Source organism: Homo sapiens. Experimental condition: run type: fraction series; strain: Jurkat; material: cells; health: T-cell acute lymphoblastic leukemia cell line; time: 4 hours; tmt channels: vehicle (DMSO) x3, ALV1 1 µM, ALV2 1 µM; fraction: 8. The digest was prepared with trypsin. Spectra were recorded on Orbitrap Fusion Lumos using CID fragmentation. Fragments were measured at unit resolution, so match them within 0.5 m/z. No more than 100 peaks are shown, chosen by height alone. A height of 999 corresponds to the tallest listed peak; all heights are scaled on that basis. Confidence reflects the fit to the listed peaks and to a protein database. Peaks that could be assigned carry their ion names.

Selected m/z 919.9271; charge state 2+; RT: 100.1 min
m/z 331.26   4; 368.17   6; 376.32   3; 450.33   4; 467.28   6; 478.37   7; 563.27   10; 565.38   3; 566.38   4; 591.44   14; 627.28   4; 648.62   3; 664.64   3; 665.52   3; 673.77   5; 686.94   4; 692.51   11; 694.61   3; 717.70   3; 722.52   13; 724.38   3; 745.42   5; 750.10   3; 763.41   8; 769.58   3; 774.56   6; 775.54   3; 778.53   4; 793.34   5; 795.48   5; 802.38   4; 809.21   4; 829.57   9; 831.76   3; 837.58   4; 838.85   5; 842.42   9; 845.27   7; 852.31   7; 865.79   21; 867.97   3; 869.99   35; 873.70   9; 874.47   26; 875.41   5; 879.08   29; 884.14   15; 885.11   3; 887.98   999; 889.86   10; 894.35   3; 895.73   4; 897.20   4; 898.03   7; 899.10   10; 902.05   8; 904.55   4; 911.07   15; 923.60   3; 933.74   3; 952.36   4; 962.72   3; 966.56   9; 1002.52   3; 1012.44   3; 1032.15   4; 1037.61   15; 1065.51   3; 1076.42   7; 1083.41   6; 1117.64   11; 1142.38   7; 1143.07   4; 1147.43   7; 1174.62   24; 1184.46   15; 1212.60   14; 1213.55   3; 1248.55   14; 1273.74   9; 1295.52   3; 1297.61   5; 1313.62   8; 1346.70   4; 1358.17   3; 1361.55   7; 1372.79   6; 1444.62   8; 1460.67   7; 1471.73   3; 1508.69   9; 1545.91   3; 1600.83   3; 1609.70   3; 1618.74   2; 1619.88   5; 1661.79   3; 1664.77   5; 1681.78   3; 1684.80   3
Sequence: (tmt)-TFLTAC(cam)C(cam)ETFGM(ox)R (confidence 90%)
PTMs: a TMT 6/10/11-plex tag on the N-terminus, carbamidomethylation on C6, carbamidomethylation on C7 and oxidation on M12; Molecular formula: C75[13C]4H124N19[15N]O24S3; Calculated mass: 1837.8364 Da; Precursor mass error: +1.8 ppm; Explained intensity: 0%; Bond coverage: 0 of 12; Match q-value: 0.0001; Measured neutral mass: 1837.840 Da